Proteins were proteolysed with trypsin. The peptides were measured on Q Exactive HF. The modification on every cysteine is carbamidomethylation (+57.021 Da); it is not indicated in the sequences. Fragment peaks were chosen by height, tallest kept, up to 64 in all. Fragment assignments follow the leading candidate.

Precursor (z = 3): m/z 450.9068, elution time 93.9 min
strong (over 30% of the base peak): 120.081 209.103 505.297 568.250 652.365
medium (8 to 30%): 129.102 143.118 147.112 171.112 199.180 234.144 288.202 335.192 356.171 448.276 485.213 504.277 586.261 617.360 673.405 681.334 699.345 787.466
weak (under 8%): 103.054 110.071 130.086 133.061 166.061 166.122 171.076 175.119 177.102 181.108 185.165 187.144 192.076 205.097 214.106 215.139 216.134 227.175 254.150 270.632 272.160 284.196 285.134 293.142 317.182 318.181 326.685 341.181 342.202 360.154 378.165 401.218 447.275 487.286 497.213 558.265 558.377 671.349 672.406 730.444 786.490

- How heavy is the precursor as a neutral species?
  It is 1349.699 Da, since (m/z − 1.00728) × 3 gives that value.

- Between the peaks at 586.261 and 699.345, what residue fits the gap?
  Gap 113.084: leucine or isoleucine (L/I), residue mass 113.084.

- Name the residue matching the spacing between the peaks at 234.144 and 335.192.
  That is a gap of 101.048, so it matches threonine (T) (residue mass 101.048).

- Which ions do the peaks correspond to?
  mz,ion
147.112,y1
234.144,y2
335.192,y3
448.276,y4
505.297,y5
652.365,y6
326.685,y6 2+
209.103,b2
356.171,b3
485.213,b4
586.261,b5
699.345,b6
129.102,y1-H2O
130.086,y1-NH3
216.134,y2-H2O
317.182,y3-H2O
487.286,y5-H2O
568.250,b5-H2O
681.334,b6-H2O
181.108,a2
558.265,a5
671.349,a6
143.118,internal GL-CO
171.112,internal GL
177.102,internal FG-CO
187.144,internal TL-CO
205.097,internal FG
215.139,internal TL
254.150,internal GLT-H2O
272.160,internal GLT
285.134,internal HF
318.181,internal LFG
360.154,internal FET-H2O
378.165,internal FET
110.071,Imm-H
120.081,Imm-F

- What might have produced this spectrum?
  AHFETLFGLTSK (very high, 99%)

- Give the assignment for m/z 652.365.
  You are looking at y6 at m/z 652.365, which corresponds to the last 6 residues (FGLTSK), charge 1+.

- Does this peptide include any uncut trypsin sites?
  Zero missed sites.

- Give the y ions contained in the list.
  y1, y2, y3, y4, y5 and y6.